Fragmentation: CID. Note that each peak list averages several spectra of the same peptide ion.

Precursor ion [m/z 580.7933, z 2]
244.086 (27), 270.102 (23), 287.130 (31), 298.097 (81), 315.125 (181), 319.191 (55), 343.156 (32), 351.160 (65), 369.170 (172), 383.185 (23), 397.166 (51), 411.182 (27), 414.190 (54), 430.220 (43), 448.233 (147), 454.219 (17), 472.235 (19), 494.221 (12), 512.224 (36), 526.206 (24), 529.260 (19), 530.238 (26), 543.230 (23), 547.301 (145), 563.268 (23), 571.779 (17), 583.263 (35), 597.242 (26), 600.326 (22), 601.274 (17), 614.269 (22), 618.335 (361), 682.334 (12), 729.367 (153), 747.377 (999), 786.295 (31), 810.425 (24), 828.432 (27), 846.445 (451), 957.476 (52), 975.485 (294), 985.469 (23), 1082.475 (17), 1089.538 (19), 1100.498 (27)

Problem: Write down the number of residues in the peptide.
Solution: The peptide has 11 residues.

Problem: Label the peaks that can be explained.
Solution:
319.191 → y3
448.233 → y4
547.301 → y5
618.335 → y6
747.377 → y7
846.445 → y8
975.485 → y9
315.125 → b3
414.190 → b4
543.230 → b5
614.269 → b6
430.220 → y4-18
600.326 → y6-18
729.367 → y7-18
828.432 → y8-18
957.476 → y9-18
298.097 → b3-17
397.166 → b4-17
526.206 → b5-17
597.242 → b6-17
287.130 → a3
571.779 → precursor-18(2+)
244.086 → internal-NE
343.156 → internal-NEV

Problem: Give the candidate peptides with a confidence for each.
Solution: ANEVEAVETAK (confidence 99%)

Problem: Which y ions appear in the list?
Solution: y3, y4, y5, y6, y7, y8 and y9.